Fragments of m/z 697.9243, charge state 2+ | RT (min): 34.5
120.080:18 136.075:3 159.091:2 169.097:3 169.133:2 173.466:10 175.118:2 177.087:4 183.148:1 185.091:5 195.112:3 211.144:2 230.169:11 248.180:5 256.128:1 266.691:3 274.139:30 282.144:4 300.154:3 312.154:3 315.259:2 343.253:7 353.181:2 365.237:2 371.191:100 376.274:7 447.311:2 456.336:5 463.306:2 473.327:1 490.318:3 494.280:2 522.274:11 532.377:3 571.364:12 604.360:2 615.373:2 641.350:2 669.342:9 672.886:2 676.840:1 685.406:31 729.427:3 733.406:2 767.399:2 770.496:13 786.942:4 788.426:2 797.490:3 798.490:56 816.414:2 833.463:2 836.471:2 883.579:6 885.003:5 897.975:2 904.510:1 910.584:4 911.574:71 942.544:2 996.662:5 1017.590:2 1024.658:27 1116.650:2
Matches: {"(tmt)-LIDNIIIPPSA": "99%"}
Modifications: a TMT 6/10/11-plex tag on the N-terminus
Theoretical neutral mass: 1393.8384 Da
Precursor error: -3.1 ppm
Matched intensity: 73%
Bonds covered: 9 of 10
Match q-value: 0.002
Protein match: Pantoate--beta-alanine ligase (CTHT_0031170, G0S4J3)
Residues: 346-356
Organism: Chaetomium thermophilum
Precursor neutral mass: 1393.834 Da
Peak labels: y2 177.087, y3 274.139, y4 371.191, b1 343.253, b2 456.336, b3 571.364, b4 685.406, b5 798.490, b6 911.574, b7 1024.658, y3-H2O 256.128, y4-H2O 353.181, a1 315.259, a5 770.496, a6 883.579, a7 996.662, IP-CO internal 183.148, PS internal 185.091, PP internal 195.112, IP internal 211.144, PPS internal 282.144, whole tag 230.169

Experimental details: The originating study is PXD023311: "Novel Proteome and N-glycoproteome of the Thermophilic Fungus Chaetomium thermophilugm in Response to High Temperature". Sample origin: Thermochaetoides thermophila. Recorded for this sample: strain: CGMCC 3.17990; material: mycelium; medium: CCM medium; time: 3 days growth; temperature: 30, 50 and 55 °C mixed in one TMT set; fraction: 9. Protein cleavage by trypsin. Which instrument and fragmentation? Q Exactive Plus and HCD.